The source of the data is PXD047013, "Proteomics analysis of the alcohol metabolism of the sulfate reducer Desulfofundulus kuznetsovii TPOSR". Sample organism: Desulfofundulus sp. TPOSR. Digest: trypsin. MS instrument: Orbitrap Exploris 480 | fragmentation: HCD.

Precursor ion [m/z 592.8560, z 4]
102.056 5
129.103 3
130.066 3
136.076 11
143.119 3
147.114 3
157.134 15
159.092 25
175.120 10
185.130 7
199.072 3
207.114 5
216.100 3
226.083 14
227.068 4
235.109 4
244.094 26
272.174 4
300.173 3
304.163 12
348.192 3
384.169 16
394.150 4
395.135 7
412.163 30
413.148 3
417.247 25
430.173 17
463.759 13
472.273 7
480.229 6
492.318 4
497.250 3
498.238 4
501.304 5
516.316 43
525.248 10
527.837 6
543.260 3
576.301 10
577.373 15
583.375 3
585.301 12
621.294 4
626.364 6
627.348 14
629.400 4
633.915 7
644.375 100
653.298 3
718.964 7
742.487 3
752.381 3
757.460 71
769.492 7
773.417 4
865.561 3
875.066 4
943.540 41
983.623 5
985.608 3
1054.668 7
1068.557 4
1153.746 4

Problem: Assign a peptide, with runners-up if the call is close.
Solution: ALYASDPLTGLIVAGALIKPEKK
Estimated confidence: 0.99

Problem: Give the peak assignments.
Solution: 102.06 -> imm. E, 129.10 -> y1-H2O, 136.08 -> imm. Y, 147.11 -> y1, 157.13 -> a2, 185.13 -> b2, 348.19 -> b3, 492.32 -> y9++, 501.30 -> y4, 527.84 -> y10++, 577.37 -> y11++, 583.38 -> y17+++, 621.29 -> b6, 629.40 -> y5, 633.92 -> y12++, 718.96 -> y14++, 742.49 -> y6, 769.49 -> y15++, 865.56 -> y17-H2O++, 983.62 -> y9, 1054.67 -> y10, 1153.75 -> y11
Likely interfering peptide: ENWLQVLER, 2+, precursor 593.82. Ions: 175.12 -> y1, 244.09 -> b2, 304.16 -> y2, 417.25 -> y3, 430.17 -> b3, 516.32 -> y4, 543.26 -> b4, 644.38 -> y5, 757.46 -> y6, 943.54 -> y7